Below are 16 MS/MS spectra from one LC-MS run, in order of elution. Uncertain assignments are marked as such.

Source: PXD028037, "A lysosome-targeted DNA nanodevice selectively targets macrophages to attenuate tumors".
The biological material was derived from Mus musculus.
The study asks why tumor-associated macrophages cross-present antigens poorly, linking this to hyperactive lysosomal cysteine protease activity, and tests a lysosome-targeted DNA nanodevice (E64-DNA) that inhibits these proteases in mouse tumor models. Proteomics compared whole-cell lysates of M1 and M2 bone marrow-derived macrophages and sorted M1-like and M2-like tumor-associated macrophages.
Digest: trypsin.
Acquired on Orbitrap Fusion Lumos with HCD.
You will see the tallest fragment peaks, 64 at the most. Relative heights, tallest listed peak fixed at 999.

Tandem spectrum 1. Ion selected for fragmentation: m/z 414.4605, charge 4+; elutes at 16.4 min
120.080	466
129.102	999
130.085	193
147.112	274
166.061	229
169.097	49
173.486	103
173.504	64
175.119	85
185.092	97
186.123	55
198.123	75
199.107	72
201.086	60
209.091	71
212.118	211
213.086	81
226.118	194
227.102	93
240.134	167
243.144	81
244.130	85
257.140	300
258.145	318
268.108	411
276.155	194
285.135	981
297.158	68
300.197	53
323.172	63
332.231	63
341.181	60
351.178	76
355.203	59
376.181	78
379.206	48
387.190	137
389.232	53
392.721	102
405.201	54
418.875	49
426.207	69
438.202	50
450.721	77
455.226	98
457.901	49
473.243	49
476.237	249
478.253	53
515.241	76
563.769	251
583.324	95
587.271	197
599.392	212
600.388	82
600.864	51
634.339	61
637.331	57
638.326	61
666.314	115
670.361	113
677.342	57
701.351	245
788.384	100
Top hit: FHPDKNKSPQAEEK 0.99
Mods: none
Precursor mass error: +1.1 ppm
Organism: Mus musculus
Neutral mass: 1653.813 Da
Order taken from the database: F1-H2, D4-K7, P9-Q10
Fragment annotation: 129.102 -> y1-H2O, 285.135 -> b2, 120.080 -> immonium F, 258.145 -> y2-H2O, 257.140 -> a2, 147.112 -> y1, 476.237 -> y4, 701.351 -> y6, 587.271 -> y5-NH3, 276.155 -> y2, 226.118 -> int. PQ, 130.085 -> y1-NH3, 387.190 -> y3-H2O, 788.384 -> y7, 455.226 -> int. PDKN, 185.092 -> int. SP, 583.324 -> int. PDKNK, 244.130 -> int. DK, 213.086 -> int. PD, 243.144 -> int. KN, 351.178 -> y6++, 198.123 -> int. PQ-CO, 297.158 -> int. PQA, 341.181 -> int. PDK, 201.086 -> int. AE, 677.342 -> y12-NH3++, 637.331 -> y11++, 405.201 -> y3

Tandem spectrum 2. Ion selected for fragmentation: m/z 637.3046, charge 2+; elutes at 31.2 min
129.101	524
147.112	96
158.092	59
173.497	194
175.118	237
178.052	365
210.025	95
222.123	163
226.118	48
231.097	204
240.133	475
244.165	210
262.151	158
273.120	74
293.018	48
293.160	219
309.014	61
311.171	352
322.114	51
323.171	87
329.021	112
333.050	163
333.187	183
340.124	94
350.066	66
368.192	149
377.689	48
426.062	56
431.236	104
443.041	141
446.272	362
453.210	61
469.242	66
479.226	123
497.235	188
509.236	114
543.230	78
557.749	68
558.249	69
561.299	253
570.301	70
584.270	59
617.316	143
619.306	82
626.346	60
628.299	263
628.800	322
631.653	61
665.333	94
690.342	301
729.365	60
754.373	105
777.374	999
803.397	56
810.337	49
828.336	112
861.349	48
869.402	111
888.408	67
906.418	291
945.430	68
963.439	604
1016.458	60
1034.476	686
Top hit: (pyro)-QKAGESEDLASR 0.99
Mods: cyclisation to pyroglutamate on the N-terminus
Precursor mass error: +0.0 ppm
Organism: Mus musculus
Neutral mass: 1272.595 Da
Order taken from the database: Q1-K2
Fragment annotation: 777.374 -> y7, 1034.476 -> y10, 963.439 -> y9, 240.133 -> b2, 446.272 -> y4, 311.171 -> b3, 628.800 -> precursor-H2O++ isotope, 690.342 -> y6, 906.418 -> y8, 628.299 -> precursor-H2O++, 561.299 -> y5, 175.118 -> y1, 293.160 -> b3-H2O, 497.235 -> b5, 333.187 -> y3, 222.123 -> b2-H2O, 262.151 -> y2, 368.192 -> b4, 479.226 -> b5-H2O, 828.336 -> b8, 945.430 -> y9-H2O, 888.408 -> y8-H2O, 469.242 -> a5, 1016.458 -> y10-H2O, 158.092 -> y1-NH3, 584.270 -> b6
Likely interfering peptide: SANMDHWQQR (2+, m/z 636.78): 273.120 -> b3, 431.236 -> y3, 617.316 -> y4, 754.373 -> y5, 869.402 -> y6

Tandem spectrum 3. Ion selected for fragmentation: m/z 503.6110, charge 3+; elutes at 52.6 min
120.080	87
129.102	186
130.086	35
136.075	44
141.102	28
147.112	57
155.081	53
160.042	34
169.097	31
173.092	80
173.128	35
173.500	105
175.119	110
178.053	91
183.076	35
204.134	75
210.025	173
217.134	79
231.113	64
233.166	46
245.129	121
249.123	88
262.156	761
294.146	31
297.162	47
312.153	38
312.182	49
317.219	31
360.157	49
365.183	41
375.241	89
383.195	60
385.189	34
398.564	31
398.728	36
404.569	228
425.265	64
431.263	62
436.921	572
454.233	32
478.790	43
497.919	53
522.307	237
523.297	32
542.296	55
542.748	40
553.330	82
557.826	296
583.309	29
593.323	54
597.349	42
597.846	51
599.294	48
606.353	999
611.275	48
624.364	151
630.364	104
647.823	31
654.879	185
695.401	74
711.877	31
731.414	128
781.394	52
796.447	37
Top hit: EAPPASTVSGIRPAR 0.90
Mods: none
Precursor mass error: +0.3 ppm
Organism: Mus musculus
Neutral mass: 1507.811 Da
Order taken from the database: E1-A2, T7-A14
Fragment annotation: 606.353 -> y12++, 436.921 -> y13+++, 557.826 -> y11++, 522.307 -> y10++, 404.569 -> y12+++, 654.879 -> y13++, 175.119 -> y1, 173.092 -> a2, 597.846 -> y12-H2O++ isotope, 478.790 -> y9++, 597.349 -> y12-H2O++, 183.076 -> b2-H2O, 454.233 -> int. PPAST
Likely interfering peptide: EFTAQNLGK (2+, m/z 504.26): 204.134 -> y2, 317.219 -> y3, 431.263 -> y4, 630.364 -> y6, 731.414 -> y7

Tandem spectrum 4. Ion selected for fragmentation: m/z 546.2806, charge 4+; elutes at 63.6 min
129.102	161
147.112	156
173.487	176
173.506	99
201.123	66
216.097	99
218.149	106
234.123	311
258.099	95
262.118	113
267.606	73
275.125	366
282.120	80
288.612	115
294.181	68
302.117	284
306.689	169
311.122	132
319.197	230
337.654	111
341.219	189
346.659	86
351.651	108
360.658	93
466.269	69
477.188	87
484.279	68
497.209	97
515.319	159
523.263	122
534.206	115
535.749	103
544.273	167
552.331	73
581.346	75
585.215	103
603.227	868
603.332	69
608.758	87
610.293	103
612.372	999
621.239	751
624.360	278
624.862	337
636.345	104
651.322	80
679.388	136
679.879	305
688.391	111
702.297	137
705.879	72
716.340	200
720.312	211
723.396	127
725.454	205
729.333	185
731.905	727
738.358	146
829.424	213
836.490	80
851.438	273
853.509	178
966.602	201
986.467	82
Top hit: HHSDGSVSQSGHLQLPPVTAK 0.99
Mods: none
Precursor mass error: +0.3 ppm
Organism: Mus musculus
Neutral mass: 2181.093 Da
Order taken from the database: S3-D4, S10-G11, P17-V18
Fragment annotation: 612.372 -> y6, 603.227 -> b6-H2O, 621.239 -> b6, 731.905 -> y14++, 275.125 -> b2, 624.862 -> y12++ isotope, 679.879 -> y13-NH3++, 302.117 -> b6-H2O++, 624.360 -> y12++, 319.197 -> y3, 720.312 -> b7, 725.454 -> y7, 966.602 -> y9, 729.333 -> b14++, 853.509 -> y8, 306.689 -> y6++, 129.102 -> y1-H2O, 515.319 -> y5, 147.112 -> y1, 702.297 -> b7-H2O, 679.388 -> y13-H2O++, 311.122 -> b6++, 723.396 -> y14-NH3++, 534.206 -> b5, 688.391 -> y13++, 351.651 -> b7-H2O++, 218.149 -> y2, 216.097 -> int. SQ, 360.658 -> b7++, 477.188 -> b4, 608.758 -> b12++, 282.120 -> int. SGH, 836.490 -> y8-NH3, 552.331 -> y10++, 267.606 -> b5++, 466.269 -> int. PPVTA, 294.181 -> int. PPV, 201.123 -> y2-NH3

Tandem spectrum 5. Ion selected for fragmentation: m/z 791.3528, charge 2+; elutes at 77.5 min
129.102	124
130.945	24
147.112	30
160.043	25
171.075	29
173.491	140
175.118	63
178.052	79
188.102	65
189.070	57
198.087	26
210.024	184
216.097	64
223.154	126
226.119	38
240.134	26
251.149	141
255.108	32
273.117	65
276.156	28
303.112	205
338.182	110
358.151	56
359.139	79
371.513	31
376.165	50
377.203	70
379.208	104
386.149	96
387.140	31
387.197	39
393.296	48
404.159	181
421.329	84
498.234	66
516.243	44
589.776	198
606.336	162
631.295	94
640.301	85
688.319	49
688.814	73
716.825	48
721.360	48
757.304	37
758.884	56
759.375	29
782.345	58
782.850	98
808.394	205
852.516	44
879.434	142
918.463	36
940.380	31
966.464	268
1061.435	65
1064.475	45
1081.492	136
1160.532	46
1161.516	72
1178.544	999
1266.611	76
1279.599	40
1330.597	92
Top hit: MGNTPDSASDNLGFR 0.99
Mods: none
Precursor mass error: +1.3 ppm
Organism: Mus musculus
Neutral mass: 1580.691 Da
Order taken from the database: M1-G2, N11-L12, G13-F14
Fragment annotation: 1178.544 -> y11, 966.464 -> y9, 303.112 -> b3, 808.394 -> y7, 589.776 -> y11++, 404.159 -> b4, 606.336 -> y5, 879.434 -> y8, 1081.492 -> y10, 379.208 -> y3, 782.850 -> precursor-H2O++ isotope, 386.149 -> b4-H2O, 631.295 -> y12-H2O++, 640.301 -> y12++, 688.814 -> y13-NH3++, 1161.516 -> y11-NH3, 273.117 -> int. GNT, 188.102 -> int. NT-CO, 216.097 -> int. NT, 175.118 -> y1, 782.345 -> precursor-H2O++, 189.070 -> b2, 376.165 -> a4, 688.319 -> y13-H2O++, 721.360 -> y6, 716.825 -> y14-H2O++, 1160.532 -> y11-H2O, 1064.475 -> y10-NH3, 1279.599 -> y12, 255.108 -> int. GNT-H2O, 198.087 -> int. NT-H2O

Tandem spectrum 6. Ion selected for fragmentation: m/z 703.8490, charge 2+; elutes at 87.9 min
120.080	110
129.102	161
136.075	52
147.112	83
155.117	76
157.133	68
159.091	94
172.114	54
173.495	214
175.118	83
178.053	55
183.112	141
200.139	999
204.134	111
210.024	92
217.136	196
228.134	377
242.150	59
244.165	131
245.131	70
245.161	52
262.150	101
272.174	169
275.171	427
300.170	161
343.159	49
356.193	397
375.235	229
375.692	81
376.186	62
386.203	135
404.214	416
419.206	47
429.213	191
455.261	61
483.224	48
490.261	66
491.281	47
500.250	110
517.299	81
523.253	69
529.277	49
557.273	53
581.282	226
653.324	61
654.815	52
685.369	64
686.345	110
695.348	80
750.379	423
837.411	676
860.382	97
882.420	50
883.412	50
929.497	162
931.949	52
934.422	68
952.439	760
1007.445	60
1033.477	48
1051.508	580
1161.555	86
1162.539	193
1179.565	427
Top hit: NIQVDSPYDISR 0.99
Mods: none
Precursor mass error: -0.2 ppm
Organism: Mus musculus
Neutral mass: 1405.683 Da
Order taken from the database: N1-I2
Fragment annotation: 200.139 -> a2, 952.439 -> y8, 837.411 -> y7, 1051.508 -> y9, 1179.565 -> y10, 750.379 -> y6, 356.193 -> b3, 228.134 -> b2, 375.235 -> y3, 581.282 -> y10-H2O++, 1162.539 -> y10-NH3, 262.150 -> y2, 1161.555 -> y10-H2O, 175.118 -> y1, 375.692 -> y6++, 934.422 -> y8-H2O, 490.261 -> y4, 455.261 -> b4, 653.324 -> y5, 242.150 -> int. IQ, 136.075 -> immonium Y, 343.159 -> int. QVD, 419.206 -> y7++

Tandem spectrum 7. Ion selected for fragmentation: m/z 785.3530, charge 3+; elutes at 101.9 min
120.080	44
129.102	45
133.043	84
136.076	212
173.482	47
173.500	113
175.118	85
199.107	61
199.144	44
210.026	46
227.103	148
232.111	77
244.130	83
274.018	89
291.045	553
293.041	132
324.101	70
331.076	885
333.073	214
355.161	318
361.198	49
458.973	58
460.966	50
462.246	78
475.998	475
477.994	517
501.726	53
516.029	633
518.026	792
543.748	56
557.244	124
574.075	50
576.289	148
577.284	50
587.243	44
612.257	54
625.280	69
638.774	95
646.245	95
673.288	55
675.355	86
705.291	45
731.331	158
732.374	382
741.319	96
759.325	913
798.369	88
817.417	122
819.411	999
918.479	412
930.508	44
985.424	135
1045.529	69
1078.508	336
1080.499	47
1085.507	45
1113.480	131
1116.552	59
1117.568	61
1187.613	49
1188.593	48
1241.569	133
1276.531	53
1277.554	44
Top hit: FGSHC(cam)GIPEQYC(cam)VSGVNTWR 0.99
Mods: carbamidomethylation on C5 and carbamidomethylation on C12
Precursor mass error: +0.1 ppm
Organism: Mus musculus
Neutral mass: 2353.037 Da
Order taken from the database: F1-G6, P8-E9
Fragment annotation: 819.411 -> y7, 759.325 -> b7, 918.479 -> y8, 732.374 -> y6, 1078.508 -> y9, 355.161 -> int. PEQ, 136.076 -> immonium Y, 731.331 -> a7, 576.289 -> y4, 227.103 -> int. PE, 985.424 -> b9, 1241.569 -> y10, 1113.480 -> b10, 557.244 -> b10++, 741.319 -> b7-H2O, 638.774 -> b11++, 646.245 -> b6, 798.369 -> y13++, 675.355 -> y5, 175.118 -> y1, 133.043 -> immonium C(cam), 244.130 -> int. VSG, 462.246 -> y3, 324.101 -> int. YC(cam), 199.107 -> int. PE-CO, 1276.531 -> b11, 361.198 -> y2, 120.080 -> immonium F

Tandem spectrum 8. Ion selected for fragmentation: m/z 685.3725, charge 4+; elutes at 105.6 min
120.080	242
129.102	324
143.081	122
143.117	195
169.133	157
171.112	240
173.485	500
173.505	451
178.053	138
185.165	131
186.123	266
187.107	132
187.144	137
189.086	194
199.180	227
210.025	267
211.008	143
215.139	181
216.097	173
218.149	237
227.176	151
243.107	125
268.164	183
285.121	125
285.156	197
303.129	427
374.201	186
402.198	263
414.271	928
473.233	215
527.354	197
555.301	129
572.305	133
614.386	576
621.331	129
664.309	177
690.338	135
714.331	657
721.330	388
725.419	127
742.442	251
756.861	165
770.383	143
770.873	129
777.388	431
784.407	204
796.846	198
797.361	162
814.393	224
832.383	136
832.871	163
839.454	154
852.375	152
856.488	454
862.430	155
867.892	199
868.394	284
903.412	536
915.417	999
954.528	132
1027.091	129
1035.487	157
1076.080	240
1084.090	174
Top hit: STNVAVDSGGGLLKPTVASQNQSLPVAK 0.90
Mods: none
Precursor mass error: -0.0 ppm
Organism: Mus musculus
Neutral mass: 2737.461 Da
Order taken from the database: S1-T2, D7-Q20, P25-V26, A27-K28
Fragment annotation: 414.271 -> y4, 614.386 -> y6, 856.488 -> y8, 303.129 -> b3, 129.102 -> y1-H2O, 402.198 -> b4, 742.442 -> y7, 218.149 -> y2, 473.233 -> b5, 285.156 -> int. NVA, 527.354 -> y5, 189.086 -> b2, 374.201 -> a4, 268.164 -> int. PVA, 1084.090 -> y22++, 839.454 -> y8-NH3, 572.305 -> b6, 725.419 -> y7-NH3, 285.121 -> b3-H2O

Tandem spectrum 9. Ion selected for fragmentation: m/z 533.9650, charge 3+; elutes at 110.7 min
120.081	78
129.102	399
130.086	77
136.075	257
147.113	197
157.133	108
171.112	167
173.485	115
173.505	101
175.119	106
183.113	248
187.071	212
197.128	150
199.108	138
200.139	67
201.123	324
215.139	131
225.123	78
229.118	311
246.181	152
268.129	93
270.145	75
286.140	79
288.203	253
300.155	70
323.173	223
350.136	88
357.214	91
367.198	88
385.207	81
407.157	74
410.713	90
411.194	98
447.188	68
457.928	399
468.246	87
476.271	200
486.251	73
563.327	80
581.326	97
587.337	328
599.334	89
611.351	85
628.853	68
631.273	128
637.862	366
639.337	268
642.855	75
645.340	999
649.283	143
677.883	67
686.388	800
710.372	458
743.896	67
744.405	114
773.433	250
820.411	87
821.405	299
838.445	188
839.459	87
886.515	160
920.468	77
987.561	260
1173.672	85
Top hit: LDPTSVTLKPMEIR 0.99
Mods: none
Precursor mass error: +1.9 ppm
Organism: Mus musculus
Neutral mass: 1598.873 Da
Order taken from the database: S5-V6, P10-E12
Fragment annotation: 645.340 -> y5, 686.388 -> y12++, 457.928 -> y12+++, 637.862 -> y11++, 587.337 -> y10++, 201.123 -> a2, 229.118 -> b2, 987.561 -> y8, 288.203 -> y2, 773.433 -> y6, 323.173 -> y5++, 171.112 -> int. PT-CO, 886.515 -> y7, 197.128 -> int. TL-H2O, 199.108 -> int. PT, 215.139 -> int. TL, 175.119 -> y1, 268.129 -> int. PTS-H2O, 1173.672 -> y10, 385.207 -> int. PTSV, 286.140 -> int. PTS, 628.853 -> y11-H2O++, 743.896 -> y13++
Likely interfering peptide: ELGEYGLQAYTEVK (3+, m/z 533.94): 147.113 -> y1, 246.181 -> y2, 300.155 -> b3, 476.271 -> y4, 639.337 -> y5, 649.283 -> b6, 710.372 -> y6

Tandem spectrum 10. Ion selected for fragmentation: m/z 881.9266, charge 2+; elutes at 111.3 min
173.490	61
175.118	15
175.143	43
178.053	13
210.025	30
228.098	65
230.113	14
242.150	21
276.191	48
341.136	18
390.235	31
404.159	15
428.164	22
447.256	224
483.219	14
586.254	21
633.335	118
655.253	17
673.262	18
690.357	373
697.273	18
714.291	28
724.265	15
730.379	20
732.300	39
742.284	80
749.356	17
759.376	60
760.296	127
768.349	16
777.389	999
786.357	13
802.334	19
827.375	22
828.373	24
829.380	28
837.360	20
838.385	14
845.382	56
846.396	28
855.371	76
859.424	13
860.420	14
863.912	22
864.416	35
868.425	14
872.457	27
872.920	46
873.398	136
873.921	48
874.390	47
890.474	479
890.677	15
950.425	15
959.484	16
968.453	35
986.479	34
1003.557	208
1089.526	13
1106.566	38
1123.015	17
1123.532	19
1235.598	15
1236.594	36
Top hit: SHM(ox)YPQLMDRNKAR 0.60 or other 0.40
Neutral mass: 1761.839 Da
Fragment annotation: 890.474 -> y7, 1003.557 -> y8, 873.398 -> b7, 760.296 -> b6, 742.284 -> b6-H2O, 855.371 -> b7-H2O, 872.920 -> precursor-H2O++, 872.457 -> y7-H2O, 175.118 -> y1, 786.357 -> b13-NH3++

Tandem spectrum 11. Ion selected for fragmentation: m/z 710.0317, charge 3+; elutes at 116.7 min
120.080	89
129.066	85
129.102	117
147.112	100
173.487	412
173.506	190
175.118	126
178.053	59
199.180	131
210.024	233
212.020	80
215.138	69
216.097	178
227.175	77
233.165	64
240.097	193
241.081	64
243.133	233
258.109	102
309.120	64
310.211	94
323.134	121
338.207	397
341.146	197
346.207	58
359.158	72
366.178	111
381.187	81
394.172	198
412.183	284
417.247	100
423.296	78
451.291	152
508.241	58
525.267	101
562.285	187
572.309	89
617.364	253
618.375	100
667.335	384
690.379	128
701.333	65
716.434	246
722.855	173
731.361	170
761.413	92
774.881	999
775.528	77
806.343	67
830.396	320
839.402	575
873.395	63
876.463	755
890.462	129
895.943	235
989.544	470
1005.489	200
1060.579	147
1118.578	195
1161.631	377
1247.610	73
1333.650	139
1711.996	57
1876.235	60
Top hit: (pyro)-QLLLESQSQLDEAKSEAQK 0.99
Mods: cyclisation to pyroglutamate on the N-terminus
Precursor mass error: +1.8 ppm
Organism: Mus musculus
Neutral mass: 2127.073 Da
Order taken from the database: Q1-L3, S8-Q9, S15-E16, A17-Q18
Fragment annotation: 774.881 -> y14++, 839.402 -> y15++, 338.207 -> b3, 667.335 -> y12++, 830.396 -> y15-H2O++, 895.943 -> y16++, 243.133 -> int. LE, 1005.489 -> y9, 1118.578 -> y10, 562.285 -> y5, 216.097 -> int. SQ, 722.855 -> y13-NH3++, 731.361 -> y13++, 451.291 -> b4, 1333.650 -> y12, 199.180 -> int. LL-CO, 890.462 -> y8, 690.379 -> y6, 129.102 -> y1-H2O, 147.112 -> y1, 310.211 -> a3, 761.413 -> y7, 423.296 -> a4, 227.175 -> int. LL, 215.138 -> int. LE-CO, 346.207 -> y3
Likely interfering peptide: EQTALC(cam)VSILER (2+, m/z 709.87): 175.118 -> y1, 258.109 -> b2, 359.158 -> b3, 417.247 -> y3, 617.364 -> y5, 716.434 -> y6, 876.463 -> y7, 989.544 -> y8, 1060.579 -> y9, 1161.631 -> y10

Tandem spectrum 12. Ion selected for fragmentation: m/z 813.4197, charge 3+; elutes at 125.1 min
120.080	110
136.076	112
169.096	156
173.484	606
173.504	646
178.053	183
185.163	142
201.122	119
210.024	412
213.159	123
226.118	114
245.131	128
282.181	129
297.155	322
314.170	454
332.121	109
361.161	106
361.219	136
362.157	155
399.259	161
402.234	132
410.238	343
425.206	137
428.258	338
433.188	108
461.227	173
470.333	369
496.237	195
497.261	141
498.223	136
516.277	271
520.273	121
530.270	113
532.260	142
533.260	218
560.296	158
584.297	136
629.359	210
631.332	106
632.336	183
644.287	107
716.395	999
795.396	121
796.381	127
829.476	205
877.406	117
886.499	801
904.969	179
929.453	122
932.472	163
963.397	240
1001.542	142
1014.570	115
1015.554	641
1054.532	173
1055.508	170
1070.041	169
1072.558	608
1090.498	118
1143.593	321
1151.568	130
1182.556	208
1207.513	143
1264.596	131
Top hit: GAPAISSTPAEAELAGEGISINTGPK 0.99
Mods: none
Precursor mass error: +1.5 ppm
Organism: Mus musculus
Neutral mass: 2437.237 Da
Order taken from the database: G1-P3, T8-E13, T23-K26
Fragment annotation: 716.395 -> y7, 886.499 -> y9, 1015.554 -> y10, 1072.558 -> y11, 314.170 -> int. AEL, 410.238 -> b5, 297.155 -> b4, 1143.593 -> y12, 516.277 -> y5, 629.359 -> y6, 1182.556 -> b13, 829.476 -> y8, 584.297 -> b7, 402.234 -> y4, 282.181 -> int. PAI, 226.118 -> b3

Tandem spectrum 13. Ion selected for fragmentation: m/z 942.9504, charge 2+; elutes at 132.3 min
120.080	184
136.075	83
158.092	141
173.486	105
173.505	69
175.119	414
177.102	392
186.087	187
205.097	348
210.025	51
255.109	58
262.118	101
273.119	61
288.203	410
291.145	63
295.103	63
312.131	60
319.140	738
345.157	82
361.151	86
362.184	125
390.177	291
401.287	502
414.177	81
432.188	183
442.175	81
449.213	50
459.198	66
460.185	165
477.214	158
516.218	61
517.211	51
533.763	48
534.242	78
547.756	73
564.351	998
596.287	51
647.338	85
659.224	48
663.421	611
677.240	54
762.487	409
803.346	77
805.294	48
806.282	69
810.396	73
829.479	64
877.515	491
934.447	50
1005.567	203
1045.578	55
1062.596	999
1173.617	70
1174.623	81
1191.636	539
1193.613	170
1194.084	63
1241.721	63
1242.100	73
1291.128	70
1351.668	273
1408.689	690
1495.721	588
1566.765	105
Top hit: GFNASGC(cam)EGQDVVYLLR 0.99
Mods: carbamidomethylation on C7
Precursor mass error: +1.4 ppm
Organism: Mus musculus
Neutral mass: 1883.886 Da
Order taken from the database: G1-F2
Fragment annotation: 1062.596 -> y9, 564.351 -> y4, 319.140 -> b3, 1408.689 -> y12, 663.421 -> y5, 1495.721 -> y13, 1191.636 -> y10, 401.287 -> y3, 877.515 -> y7, 175.119 -> y1, 288.203 -> y2, 762.487 -> y6, 177.102 -> a2, 205.097 -> b2, 390.177 -> b4, 1351.668 -> y11, 1005.567 -> y8, 186.087 -> int. NA, 120.080 -> immonium F, 460.185 -> b5-NH3, 477.214 -> b5, 158.092 -> y1-NH3, 362.184 -> a4, 1566.765 -> y14, 262.118 -> int. FN, 136.075 -> immonium Y, 1174.623 -> y10-H2O isotope, 1173.617 -> y10-H2O, 806.282 -> b8-NH3, 459.198 -> b5-H2O, 291.145 -> a3, 516.218 -> b6-H2O, 273.119 -> int. NAS, 255.109 -> int. NAS-H2O, 1045.578 -> y9-NH3, 677.240 -> b7-NH3, 449.213 -> a5, 805.294 -> b8-H2O

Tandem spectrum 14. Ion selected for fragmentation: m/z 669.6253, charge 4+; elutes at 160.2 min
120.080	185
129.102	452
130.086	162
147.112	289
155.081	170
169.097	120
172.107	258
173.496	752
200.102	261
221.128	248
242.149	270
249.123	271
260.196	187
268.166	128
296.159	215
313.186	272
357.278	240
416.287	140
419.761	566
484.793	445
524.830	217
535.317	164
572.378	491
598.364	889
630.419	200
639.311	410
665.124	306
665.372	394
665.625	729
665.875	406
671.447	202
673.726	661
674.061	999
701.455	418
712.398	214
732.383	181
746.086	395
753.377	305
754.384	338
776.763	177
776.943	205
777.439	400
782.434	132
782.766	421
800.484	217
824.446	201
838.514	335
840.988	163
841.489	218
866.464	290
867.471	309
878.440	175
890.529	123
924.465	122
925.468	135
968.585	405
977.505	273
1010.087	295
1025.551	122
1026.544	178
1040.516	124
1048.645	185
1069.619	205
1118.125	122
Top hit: QALQTDPAAVKLEDFPIHAITGVLK 0.99
Mods: none
Precursor mass error: +1.0 ppm
Organism: Mus musculus
Neutral mass: 2674.472 Da
Order taken from the database: Q1-A2, T5-D6, P7-A9, L12-D14, P16-I17, I20-T21, G22-V23
Fragment annotation: 674.061 -> y19+++ isotope, 598.364 -> y11++, 665.625 -> precursor-NH3++++ isotope, 673.726 -> y19+++, 419.761 -> y8++, 129.102 -> y1-H2O, 701.455 -> y7, 639.311 -> b6-H2O, 665.875 -> precursor-NH3++++ 2nd isotope, 665.372 -> precursor-NH3++++, 838.514 -> y8, 665.124 -> precursor-H2O++++, 1010.087 -> y19++, 147.112 -> y1, 977.505 -> b10-H2O, 313.186 -> b3, 242.149 -> int. LQ, 200.102 -> b2, 172.107 -> a2, 841.489 -> y15++ isotope, 524.830 -> y10++, 296.159 -> b3-NH3, 776.943 -> y14++, 630.419 -> y6, 260.196 -> y2, 120.080 -> immonium F, 1048.645 -> y10, 878.440 -> b9-H2O, 840.988 -> y15++, 130.086 -> y1-NH3, 416.287 -> y4, 890.529 -> y16++, 1118.125 -> y21++, 169.097 -> int. PA

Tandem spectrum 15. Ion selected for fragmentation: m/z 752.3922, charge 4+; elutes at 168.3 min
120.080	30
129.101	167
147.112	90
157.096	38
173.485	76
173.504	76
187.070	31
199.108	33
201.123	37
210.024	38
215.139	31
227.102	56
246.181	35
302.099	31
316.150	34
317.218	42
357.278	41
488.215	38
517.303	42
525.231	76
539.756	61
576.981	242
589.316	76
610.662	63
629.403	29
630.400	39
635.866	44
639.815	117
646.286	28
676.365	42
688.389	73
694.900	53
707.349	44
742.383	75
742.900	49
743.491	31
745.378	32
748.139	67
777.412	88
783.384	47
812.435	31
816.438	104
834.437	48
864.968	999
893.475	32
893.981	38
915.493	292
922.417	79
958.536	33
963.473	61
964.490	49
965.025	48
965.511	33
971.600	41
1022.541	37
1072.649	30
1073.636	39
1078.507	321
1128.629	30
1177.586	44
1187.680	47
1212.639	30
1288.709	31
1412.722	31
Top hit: GVLKDYTGEDVTPENFLAVLRGDAEAVK 0.99
Mods: none
Precursor mass error: +1.7 ppm
Organism: Mus musculus
Neutral mass: 3005.540 Da
Order taken from the database: G1-V2, L3-Y6, E14-N15, F16-L17, A18-V19, L20-D23, A24-E25
Fragment annotation: 864.968 -> y16++, 1078.507 -> b10, 915.493 -> y17++, 576.981 -> y16+++, 129.101 -> a2, 639.815 -> b12++, 816.438 -> y15++, 147.112 -> y1, 777.412 -> b7, 748.139 -> precursor-NH3++++, 610.662 -> y17+++, 963.473 -> b9, 539.756 -> b10++, 227.102 -> int. PE, 694.900 -> y13++, 834.437 -> b8, 965.025 -> y18++, 1177.586 -> b11, 317.218 -> y3, 517.303 -> y5, 676.365 -> b6, 157.096 -> b2, 488.215 -> int. PENF, 1022.541 -> y19++, 201.123 -> int. VT, 246.181 -> y2, 316.150 -> int. DVT, 199.108 -> int. TP, 958.536 -> y9, 302.099 -> int. GED, 187.070 -> int. GE, 1128.629 -> y11, 120.080 -> immonium F

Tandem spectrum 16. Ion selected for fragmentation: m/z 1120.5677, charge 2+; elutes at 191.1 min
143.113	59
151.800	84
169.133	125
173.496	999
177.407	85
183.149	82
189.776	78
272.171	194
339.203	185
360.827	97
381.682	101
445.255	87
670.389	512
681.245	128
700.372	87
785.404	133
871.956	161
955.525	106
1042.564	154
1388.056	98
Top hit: (ac)-MEPVPLQDFVSGLDPTSLPR 0.90
Mods: acetylation on the N-terminus
Precursor mass error: +0.6 ppm
Organism: Mus musculus
Neutral mass: 2239.121 Da
Order taken from the database: M1-V10, G12-L13, P15-L18, P19-R20
Fragment annotation: 670.389 -> y6, 272.171 -> y2, 339.203 -> int. PLQ, 1042.564 -> y10, 785.404 -> y7, 955.525 -> y9, 700.372 -> int. PLQDFV